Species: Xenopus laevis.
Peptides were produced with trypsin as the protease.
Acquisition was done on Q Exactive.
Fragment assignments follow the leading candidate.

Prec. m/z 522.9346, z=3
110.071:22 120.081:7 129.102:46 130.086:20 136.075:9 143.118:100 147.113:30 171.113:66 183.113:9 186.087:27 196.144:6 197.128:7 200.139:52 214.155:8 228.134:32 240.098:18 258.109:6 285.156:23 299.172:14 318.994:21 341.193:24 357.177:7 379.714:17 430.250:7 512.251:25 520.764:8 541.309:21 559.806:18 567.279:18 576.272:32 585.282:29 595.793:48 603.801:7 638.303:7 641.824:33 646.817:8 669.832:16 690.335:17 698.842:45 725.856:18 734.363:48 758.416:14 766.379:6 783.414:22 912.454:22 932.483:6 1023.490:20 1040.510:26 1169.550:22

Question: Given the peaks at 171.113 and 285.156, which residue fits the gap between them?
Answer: Between the peaks lies a gap of 114.043, matching asparagine (N), for which the residue mass is 114.043.

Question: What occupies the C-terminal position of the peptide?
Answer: Lysine, symbol K.

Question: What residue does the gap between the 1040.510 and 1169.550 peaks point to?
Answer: A residue mass of 129.043, that of glutamate (E), matches the observed gap of 129.040.

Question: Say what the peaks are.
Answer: 147.113 y(1), 341.193 y(2), 541.309 y(4), 783.414 y(6), 912.454 y(7), 1040.510 y(8), 520.764 y(8)++, 1169.550 y(9), 585.282 y(9)++, 641.824 y(10)++, 698.842 y(11)++, 734.363 y(12)++, 171.113 b(2), 285.156 b(3), 129.102 y(1)-H2O, 130.086 y(1)-NH3, 1023.490 y(8)-NH3, 512.251 y(8)-NH3++, 576.272 y(9)-H2O++, 690.335 y(11)-NH3++, 725.856 y(12)-NH3++, 766.379 b(7)-H2O, 143.118 a(2), 186.087 internal AN, 200.139 internal NL-CO, 228.134 internal NL, 240.098 internal EQ-H2O, 258.109 internal EQ, 299.172 internal ANL, 357.177 internal NLE, 110.071 H immonium

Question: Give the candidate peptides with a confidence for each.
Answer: VANLEQENQSLH[Carbamidomethyl]K
Estimated confidence: probable
Close rivals: nothing close

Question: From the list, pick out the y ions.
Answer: y1, y2, y4, y6, y7, y8, y9, y10, y11 and y12.

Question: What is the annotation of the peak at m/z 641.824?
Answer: The peak at m/z 641.824 belongs to y(10)++, i.e. the last 10 residues (LEQENQSLHK), charge 2+.

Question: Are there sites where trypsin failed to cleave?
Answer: Missed sites: 0.

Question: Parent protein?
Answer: Elongation factor 1-delta (eef1d, P29693), residues 62 to 74 (shared; other genes: 5).